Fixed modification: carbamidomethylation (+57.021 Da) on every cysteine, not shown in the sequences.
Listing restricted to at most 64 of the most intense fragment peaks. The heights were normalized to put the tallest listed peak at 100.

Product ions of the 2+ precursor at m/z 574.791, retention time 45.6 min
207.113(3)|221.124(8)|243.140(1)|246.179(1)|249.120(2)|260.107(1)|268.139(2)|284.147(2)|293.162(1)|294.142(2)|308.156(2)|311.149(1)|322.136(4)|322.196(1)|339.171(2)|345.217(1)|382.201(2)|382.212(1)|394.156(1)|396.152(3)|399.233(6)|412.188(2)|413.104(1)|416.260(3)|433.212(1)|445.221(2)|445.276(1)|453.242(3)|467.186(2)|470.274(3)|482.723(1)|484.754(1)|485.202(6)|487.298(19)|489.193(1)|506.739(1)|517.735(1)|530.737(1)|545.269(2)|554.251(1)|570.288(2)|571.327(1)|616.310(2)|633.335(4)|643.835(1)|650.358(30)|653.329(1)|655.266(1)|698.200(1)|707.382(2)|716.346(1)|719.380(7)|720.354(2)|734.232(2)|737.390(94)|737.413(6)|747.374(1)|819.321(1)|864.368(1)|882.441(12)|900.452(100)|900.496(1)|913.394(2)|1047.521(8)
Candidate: TFYSYALQR
ID confidence: 99%
Chemical formula: C54H77N13O15
Theoretical neutral mass: 1147.5662 Da
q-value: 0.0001
Neutral mass: 1147.567 Da
Order not shown by the fragments: L7-R9
Ions assigned: b2 = 249.120, int(SYA) = 322.136, y3-NH3 = 399.233, b3 = 412.188, y3 = 416.260, y4-NH3 = 470.274, int(YSYA) = 485.202, y4 = 487.298, y5-NH3 = 633.335, y5 = 650.358, y6-H2O = 719.380, y6 = 737.390, y7-H2O = 882.441, y7 = 900.452, y8 = 1047.521

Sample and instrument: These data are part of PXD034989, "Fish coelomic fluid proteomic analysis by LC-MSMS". Proteolysis: trypsin. Spectrometer: timsTOF Pro.